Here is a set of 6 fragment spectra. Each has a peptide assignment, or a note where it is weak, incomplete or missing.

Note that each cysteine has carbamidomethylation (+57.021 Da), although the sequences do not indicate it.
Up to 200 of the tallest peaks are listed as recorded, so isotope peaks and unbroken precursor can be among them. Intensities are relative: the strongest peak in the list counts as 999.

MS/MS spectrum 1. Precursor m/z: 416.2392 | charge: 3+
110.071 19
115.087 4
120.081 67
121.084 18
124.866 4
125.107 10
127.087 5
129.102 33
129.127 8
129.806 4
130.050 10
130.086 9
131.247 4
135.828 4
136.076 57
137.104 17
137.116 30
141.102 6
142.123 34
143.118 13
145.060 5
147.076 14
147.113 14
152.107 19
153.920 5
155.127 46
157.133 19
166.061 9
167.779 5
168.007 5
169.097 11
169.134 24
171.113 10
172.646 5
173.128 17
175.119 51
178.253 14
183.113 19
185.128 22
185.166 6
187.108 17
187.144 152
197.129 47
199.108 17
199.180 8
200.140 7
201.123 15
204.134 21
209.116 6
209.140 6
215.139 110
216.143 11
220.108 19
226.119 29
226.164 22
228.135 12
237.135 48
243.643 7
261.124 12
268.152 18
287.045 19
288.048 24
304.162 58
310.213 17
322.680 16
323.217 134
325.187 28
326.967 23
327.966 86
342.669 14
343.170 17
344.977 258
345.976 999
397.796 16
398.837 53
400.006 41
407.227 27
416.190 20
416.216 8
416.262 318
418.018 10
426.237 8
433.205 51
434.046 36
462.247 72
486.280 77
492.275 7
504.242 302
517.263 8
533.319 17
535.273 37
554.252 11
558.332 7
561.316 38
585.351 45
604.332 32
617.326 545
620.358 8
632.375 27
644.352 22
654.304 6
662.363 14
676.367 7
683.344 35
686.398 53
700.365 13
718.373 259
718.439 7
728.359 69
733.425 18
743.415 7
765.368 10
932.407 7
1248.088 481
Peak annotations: 110.071 immonium H; 136.076 immonium Y; 137.116 y_1-H2O; 155.127 y_1; 209.140 a_2; 226.164 y_2; 237.135 b_2; 243.643 y_4(2+); 322.680 b_6-H2O(2+); 323.217 y_3; 462.247 b_4; 486.280 y_4; 533.319 a_5; 561.316 b_5; 585.351 y_5; 644.352 b_6-H2O; 662.363 b_6; 686.398 y_6; 743.415 b_7-H2O
Plausible peptides:
  VHPQVTVYPAK[+8.0142], 0.90
Share of listed intensity explained: 13%; Source protein: HLA class II histocompatibility antigen, DR beta 3 chain (HLA-DRB3, P79483)

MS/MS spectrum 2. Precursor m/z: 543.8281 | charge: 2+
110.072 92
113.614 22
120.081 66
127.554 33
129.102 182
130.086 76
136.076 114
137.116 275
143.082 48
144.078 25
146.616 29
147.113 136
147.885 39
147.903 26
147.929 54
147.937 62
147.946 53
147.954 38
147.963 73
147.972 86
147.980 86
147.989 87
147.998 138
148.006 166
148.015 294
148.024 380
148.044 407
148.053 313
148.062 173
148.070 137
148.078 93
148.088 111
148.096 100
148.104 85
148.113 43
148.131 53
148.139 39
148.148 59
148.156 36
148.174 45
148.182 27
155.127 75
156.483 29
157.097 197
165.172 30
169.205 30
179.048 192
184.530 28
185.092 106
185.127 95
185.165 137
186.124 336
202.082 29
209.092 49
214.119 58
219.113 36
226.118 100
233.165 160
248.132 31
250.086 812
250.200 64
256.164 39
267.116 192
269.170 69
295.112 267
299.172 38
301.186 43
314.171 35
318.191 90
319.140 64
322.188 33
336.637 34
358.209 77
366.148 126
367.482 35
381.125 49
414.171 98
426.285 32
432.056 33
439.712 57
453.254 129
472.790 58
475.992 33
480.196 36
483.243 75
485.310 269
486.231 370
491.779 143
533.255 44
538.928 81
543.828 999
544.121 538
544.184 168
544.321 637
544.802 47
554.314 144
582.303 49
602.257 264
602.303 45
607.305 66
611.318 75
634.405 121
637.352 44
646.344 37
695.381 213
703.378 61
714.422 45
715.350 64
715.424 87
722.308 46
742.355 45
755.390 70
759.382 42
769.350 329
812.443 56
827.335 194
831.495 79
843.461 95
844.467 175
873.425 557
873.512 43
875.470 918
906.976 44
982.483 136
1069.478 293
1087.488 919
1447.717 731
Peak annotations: 137.116 y_1-H2O; 143.082 b_2; 155.127 y_1; 256.164 b_3; 269.170 y_2; 453.254 y_4; 472.790 y_8(2+); 543.828 precursor(2+); 582.303 y_5; 634.405 b_6; 695.381 y_6; 714.422 b_7-NH3; 831.495 y_7
Plausible peptides:
  AALK[+8.0142]LEPSNK[+8.0142], 0.85
Share of listed intensity explained: 12%; Source protein: Peptidyl-prolyl cis-trans isomerase FKBP8 (FKBP8, Q14318)

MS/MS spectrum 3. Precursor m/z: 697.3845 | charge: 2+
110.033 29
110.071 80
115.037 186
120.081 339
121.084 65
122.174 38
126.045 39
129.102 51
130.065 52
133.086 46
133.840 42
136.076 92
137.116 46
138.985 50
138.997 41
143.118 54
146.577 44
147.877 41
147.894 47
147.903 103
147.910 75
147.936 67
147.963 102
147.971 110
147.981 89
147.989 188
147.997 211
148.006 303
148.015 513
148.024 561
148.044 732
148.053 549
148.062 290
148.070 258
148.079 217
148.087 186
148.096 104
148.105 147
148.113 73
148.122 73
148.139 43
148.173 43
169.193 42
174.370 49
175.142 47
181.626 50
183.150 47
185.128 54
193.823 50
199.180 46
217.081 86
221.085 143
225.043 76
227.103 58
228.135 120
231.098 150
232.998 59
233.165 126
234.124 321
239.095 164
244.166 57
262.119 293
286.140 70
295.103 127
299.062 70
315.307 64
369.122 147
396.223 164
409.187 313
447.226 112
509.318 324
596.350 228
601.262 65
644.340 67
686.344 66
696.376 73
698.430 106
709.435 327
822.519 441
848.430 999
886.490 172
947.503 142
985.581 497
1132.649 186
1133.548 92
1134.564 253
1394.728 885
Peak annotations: 120.081 immonium F; 121.084 immonium F M+1; 136.076 immonium Y; 137.116 y_1-H2O; 234.124 a_2; 262.119 b_2; 409.187 b_3; 509.318 y_5; 596.350 y_6; 709.435 y_7; 822.519 y_8; 985.581 y_9; 1132.649 y_10
Plausible peptides:
  NFFYIISPGVTK[+8.0142], 0.99
Share of listed intensity explained: 24%; Source protein: Polypeptide N-acetylgalactosaminyltransferase 1 (GALNT1, Q10472)

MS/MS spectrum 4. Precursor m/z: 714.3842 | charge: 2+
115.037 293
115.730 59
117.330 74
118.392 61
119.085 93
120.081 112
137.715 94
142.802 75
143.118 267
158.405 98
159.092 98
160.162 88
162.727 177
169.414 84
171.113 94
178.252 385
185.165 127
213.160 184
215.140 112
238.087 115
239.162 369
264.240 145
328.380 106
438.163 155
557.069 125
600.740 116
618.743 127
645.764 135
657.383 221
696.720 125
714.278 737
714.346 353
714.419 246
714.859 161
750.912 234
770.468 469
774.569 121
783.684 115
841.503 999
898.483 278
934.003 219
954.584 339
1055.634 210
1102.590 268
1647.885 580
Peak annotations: 120.081 immonium F; 657.383 y_5; 770.468 y_6; 841.503 y_7; 954.584 y_8; 1055.634 y_9
Plausible peptides:
  EDQTLALLNQFK[+8.0142], 0.85
Share of listed intensity explained: 24%; Source protein: Spliceosome-associated protein CWC27 homolog (CWC27, Q6UX04)

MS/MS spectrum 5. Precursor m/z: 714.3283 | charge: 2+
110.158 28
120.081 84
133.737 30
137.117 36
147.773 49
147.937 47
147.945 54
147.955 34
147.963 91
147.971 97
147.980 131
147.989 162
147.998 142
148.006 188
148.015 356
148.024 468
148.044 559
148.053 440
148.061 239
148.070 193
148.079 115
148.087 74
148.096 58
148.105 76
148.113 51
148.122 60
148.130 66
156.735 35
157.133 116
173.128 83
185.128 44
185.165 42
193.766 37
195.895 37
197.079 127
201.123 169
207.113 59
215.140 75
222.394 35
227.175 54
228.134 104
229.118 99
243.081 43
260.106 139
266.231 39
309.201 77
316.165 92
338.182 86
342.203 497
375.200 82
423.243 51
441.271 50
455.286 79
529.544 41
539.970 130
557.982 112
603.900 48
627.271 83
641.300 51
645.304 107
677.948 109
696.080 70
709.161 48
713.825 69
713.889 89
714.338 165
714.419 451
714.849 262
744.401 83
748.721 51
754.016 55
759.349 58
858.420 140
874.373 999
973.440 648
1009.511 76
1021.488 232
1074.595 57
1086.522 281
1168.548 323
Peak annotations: 120.081 immonium F; 137.117 y_1-H2O; 260.106 b_2; 309.201 y_3; 423.243 y_4; 858.420 y_8; 1021.488 y_9; 1168.548 y_10
Plausible peptides:
  VCFYSNSFNPGK[+8.0142], 0.70

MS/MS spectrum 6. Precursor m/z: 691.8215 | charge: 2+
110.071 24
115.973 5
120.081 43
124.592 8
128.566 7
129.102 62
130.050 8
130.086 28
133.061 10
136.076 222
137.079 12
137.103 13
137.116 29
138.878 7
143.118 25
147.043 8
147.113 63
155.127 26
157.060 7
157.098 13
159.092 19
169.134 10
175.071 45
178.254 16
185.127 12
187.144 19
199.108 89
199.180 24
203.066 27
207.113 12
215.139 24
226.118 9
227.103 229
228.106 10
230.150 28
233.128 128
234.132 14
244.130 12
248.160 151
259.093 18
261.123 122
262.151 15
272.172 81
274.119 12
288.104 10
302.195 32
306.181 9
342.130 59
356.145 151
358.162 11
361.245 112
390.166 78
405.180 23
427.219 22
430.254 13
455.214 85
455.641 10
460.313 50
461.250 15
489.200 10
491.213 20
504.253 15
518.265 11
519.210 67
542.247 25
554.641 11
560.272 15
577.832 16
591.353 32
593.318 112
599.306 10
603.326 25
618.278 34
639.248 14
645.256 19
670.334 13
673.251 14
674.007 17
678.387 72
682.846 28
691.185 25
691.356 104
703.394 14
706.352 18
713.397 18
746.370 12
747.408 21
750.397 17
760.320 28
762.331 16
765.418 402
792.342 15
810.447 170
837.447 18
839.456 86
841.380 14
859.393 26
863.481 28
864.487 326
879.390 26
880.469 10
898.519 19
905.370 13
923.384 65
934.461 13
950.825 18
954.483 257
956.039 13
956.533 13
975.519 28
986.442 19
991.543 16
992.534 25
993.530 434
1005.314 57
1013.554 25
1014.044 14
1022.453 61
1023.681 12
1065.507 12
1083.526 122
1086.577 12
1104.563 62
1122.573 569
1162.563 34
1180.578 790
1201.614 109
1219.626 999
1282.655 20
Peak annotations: 120.081 immonium F; 136.076 immonium Y; 137.079 immonium Y M+1; 137.116 y_1-H2O; 155.127 y_1; 175.071 a_2; 203.066 b_2; 302.195 y_2; 342.130 internal-PED; 430.254 y_3; 489.200 internal-PEDF; 491.213 internal-EDFV; 593.318 y_4; 673.251 b_6-H2O; 839.456 y_6; 954.483 y_7; 1065.507 y_8-H2O; 1083.526 y_8; 1162.563 y_9-H2O; 1180.578 y_9
Plausible peptides:
  DSPEDFVYQFK[+8.0142], 0.99
Share of listed intensity explained: 24%; Source protein: HLA class II histocompatibility antigen, DQ beta 1 chain (HLA-DQB1, P01920)

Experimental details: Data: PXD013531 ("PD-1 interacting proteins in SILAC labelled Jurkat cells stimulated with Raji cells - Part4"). Material from Homo sapiens was analysed. Proteins were subjected to digestion with trypsin. Instrument = Orbitrap Fusion Lumos. These are deconvoluted peaks, so an ion of higher charge, the precursor included, can appear at its 1+ m/z.